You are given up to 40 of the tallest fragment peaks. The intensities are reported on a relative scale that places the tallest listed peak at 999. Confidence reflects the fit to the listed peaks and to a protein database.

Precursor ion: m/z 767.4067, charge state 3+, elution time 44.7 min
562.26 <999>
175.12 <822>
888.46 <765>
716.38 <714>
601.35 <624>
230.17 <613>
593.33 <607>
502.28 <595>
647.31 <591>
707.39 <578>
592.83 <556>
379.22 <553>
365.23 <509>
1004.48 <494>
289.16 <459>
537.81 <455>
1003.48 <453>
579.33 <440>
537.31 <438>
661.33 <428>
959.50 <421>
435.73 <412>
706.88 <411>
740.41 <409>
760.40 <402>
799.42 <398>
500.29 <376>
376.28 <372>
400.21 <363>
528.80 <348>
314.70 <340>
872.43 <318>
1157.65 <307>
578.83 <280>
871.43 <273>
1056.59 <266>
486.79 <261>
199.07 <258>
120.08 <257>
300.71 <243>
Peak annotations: 175.12: y1, 888.46: y7, 230.17: tag ion, 593.33: b8^2 13C, 647.31: y5, 707.39: b10^2 13C, 592.83: b8^2, 379.22: b4^2, 1004.48: y8 13C, 289.16: y2, 1003.48: y8, 435.73: y7-18^2, 706.88: b10^2, 740.41: b4-17, 760.40: y6, 500.29: b6^2, 528.80: b7^2, 314.70: b3^2, 871.43: y7-17, 1056.59: b7
Putative peptide: [+229.1629]-RIEELEGQLDQLTQENR
Confidence in the match: 99%
Modified residues: a TMT 6/10/11-plex tag on the N-terminus | Calculated mass: 2299.1971 Da | Precursor mass error: +0.5 ppm | Explained intensity: 53% | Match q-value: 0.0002 | Taxon: Rattus norvegicus | Neutral mass: 2299.198 Da | Order not shown by the fragments: R1-E3, L5-E6, T13-E15

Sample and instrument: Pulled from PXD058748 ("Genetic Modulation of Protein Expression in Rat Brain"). The sample was taken from Rattus norvegicus. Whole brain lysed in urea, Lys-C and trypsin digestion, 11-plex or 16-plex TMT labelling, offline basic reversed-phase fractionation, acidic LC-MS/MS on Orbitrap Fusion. Digest: trypsin. Which instrument and fragmentation? Orbitrap Fusion and HCD.